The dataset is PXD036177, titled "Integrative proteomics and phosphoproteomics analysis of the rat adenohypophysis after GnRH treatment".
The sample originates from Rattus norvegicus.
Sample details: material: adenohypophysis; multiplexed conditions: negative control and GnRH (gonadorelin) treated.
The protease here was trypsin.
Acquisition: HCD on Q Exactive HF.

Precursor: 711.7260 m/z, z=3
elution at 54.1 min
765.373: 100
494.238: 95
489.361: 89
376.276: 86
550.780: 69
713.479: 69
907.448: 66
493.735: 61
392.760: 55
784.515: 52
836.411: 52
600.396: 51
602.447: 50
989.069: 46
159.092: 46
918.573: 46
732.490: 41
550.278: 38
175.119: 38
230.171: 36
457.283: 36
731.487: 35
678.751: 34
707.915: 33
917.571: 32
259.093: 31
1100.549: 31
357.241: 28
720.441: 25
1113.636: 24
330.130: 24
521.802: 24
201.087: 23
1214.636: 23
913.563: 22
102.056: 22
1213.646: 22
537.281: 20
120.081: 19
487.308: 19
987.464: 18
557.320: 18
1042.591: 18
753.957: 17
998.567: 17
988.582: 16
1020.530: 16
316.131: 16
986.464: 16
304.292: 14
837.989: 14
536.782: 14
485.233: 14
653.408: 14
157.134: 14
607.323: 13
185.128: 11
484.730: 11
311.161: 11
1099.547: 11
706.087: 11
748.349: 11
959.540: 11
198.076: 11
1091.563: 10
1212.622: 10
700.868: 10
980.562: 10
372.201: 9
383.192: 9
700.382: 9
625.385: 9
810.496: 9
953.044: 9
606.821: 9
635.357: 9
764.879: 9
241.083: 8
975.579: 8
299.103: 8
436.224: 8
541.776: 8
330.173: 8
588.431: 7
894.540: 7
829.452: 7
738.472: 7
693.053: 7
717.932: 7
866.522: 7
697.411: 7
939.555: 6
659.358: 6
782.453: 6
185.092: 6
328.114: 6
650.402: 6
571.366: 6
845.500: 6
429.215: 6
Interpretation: (tmt)-SAVLLAEEAIAAPMFTNR
Match probability: 0.99
Error: +2.8 ppm
Explained intensity: 30%
Protein: A-kinase anchor protein 13 (Akap13, F1M3G7)
Species: Rattus norvegicus
Fragment annotation: imm(E) = 102.056, imm(F) = 120.081, y1 = 175.119, intact tag = 230.171, internal AEE = 330.130, y3-H2O = 372.201, y6²⁺ = 383.192, b3 = 487.308, y4 = 537.281, b4 = 600.396, b5 = 713.479, y6-NH3 = 748.349, y6 = 765.373, b6 = 784.515, y7 = 836.411, y8 = 907.448, b7 = 913.563, y9 = 1020.530, b8 = 1042.591, y10 = 1091.563, b9 = 1113.636